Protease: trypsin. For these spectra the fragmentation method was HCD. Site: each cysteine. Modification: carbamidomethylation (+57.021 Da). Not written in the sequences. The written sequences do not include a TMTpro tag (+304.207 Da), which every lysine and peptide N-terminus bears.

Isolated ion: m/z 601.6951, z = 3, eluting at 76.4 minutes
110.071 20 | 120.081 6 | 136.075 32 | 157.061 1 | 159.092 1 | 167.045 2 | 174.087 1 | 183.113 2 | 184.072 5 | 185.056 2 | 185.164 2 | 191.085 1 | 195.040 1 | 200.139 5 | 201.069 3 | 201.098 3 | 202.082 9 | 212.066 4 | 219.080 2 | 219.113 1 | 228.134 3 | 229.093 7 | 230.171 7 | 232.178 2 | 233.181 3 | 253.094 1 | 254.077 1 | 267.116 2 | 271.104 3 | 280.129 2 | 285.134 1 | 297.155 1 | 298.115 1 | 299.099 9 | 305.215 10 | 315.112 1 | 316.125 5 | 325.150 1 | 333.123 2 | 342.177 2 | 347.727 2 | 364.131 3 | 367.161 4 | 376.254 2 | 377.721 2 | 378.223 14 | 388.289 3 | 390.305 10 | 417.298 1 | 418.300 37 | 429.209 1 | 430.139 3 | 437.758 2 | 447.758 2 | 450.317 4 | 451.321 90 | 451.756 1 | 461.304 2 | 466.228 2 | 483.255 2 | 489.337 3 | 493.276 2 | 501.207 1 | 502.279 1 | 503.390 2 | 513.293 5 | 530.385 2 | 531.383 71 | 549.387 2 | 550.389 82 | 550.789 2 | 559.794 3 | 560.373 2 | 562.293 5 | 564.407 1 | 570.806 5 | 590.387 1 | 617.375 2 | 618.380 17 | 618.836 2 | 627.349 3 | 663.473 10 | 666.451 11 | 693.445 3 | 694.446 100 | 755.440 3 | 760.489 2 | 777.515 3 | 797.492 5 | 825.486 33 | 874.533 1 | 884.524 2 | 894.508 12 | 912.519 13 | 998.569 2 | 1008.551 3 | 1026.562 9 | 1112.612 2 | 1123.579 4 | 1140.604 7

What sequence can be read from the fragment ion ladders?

Precursor record: m/z 601.6951 | charge 3+ | neutral mass 1802.063 Da.

Take water plus a proton (19.018) as the start and read the y series from the C-terminus:
y1 451.321: +432.303 = K(+304.21)
y2 550.389: +99.068 = V
y3 663.473: +113.084 = L/I
y4 777.515: +114.042 = N
Subtract the last y ion from the whole peptide (MH+): 1025.56 = unidentified residues

Take a proton (1.007) as the start and read the b series from the N-terminus:
b1 418.300: +417.293 = L/I with the terminal +304.21
b2 531.383: +113.083 = L/I
b3 694.446: +163.063 = Y
b4 825.486: +131.040 = M
b5 912.519: +87.033 = S
b6 1026.562: +114.043 = N
b7 1140.604: +114.042 = N
Last b -> MH+ - H2O (whole peptide): 644.46 = unidentified residues

With a calculated mass of 1802.062 Da, ILYMSNNLVK is the matched peptide. Caveat: nothing in these steps tells L from I.

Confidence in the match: 99%
Fragment matches:
* 451.321 = y(1)
* 550.389 = y(2)
* 663.473 = y(3)
* 777.515 = y(4)
* 418.300 = b(1)
* 531.383 = b(2)
* 694.446 = b(3)
* 825.486 = b(4)
* 912.519 = b(5)
* 1026.562 = b(6)
* 1140.604 = b(7)
* 760.489 = y(4)-NH3
* 874.533 = y(5)-NH3
* 894.508 = b(5)-H2O
* 1008.551 = b(6)-H2O
* 1123.579 = b(7)-NH3
* 390.305 = a(1)
* 503.390 = a(2)
* 666.451 = a(3)
* 797.492 = a(4)
* 884.524 = a(5)
* 998.569 = a(6)
* 1112.612 = a(7)
* 174.087 = int SN-CO
* 184.072 = int SN-H2O
* 191.085 = int MS-CO
* 200.139 = int NL-CO
* 201.069 = int MS-H2O
* 201.098 = int NN-CO
* 202.082 = int SN
* 219.080 = int MS
* 228.134 = int NL
* 229.093 = int NN
* 298.115 = int SNN-H2O
* 315.112 = int MSN-H2O
* 316.125 = int SNN
* 333.123 = int MSN
* 342.177 = int NNL
* 429.209 = int SNNL
* 136.075 = Imm-Y
* 305.215 = tag ion